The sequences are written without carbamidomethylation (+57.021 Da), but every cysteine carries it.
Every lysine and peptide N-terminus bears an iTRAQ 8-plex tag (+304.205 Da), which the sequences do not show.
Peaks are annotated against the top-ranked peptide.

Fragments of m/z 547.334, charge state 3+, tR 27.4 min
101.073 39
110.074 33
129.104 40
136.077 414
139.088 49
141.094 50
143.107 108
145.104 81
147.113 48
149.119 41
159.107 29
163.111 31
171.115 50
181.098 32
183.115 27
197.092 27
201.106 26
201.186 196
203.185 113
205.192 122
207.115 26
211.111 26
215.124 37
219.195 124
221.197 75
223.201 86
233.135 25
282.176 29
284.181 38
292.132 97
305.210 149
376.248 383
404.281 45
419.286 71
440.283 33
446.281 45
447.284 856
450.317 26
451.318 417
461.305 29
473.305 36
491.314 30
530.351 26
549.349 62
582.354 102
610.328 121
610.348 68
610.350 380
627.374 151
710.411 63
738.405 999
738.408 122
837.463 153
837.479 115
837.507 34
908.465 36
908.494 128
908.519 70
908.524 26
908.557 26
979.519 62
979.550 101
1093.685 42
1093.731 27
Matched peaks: Y immonium at 136.077; whole tag at 305.210; b1 at 376.248; a2 at 419.286; b2 at 447.284; y1 at 451.318; a3 at 582.354; b3 at 610.350; a4 at 710.411; b4 at 738.408; b5 at 837.479; b6 at 908.519; b7 at 979.550
Candidate peptides:
1. AAYQVAALPK | confident
Mods: only the fixed ones; Elemental formula: C62[13C]14H126N18[15N]2O19; Monoisotopic mass: 1638.9919 Da; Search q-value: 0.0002; Measured neutral mass: 1638.980 Da

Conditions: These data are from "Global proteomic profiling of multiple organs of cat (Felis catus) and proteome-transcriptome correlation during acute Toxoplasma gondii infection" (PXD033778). The sample originates from Felis catus. Experimental condition: time: 7 days post-infection. Protease for the digest: trypsin. Mass spectrometer used: TripleTOF 5600.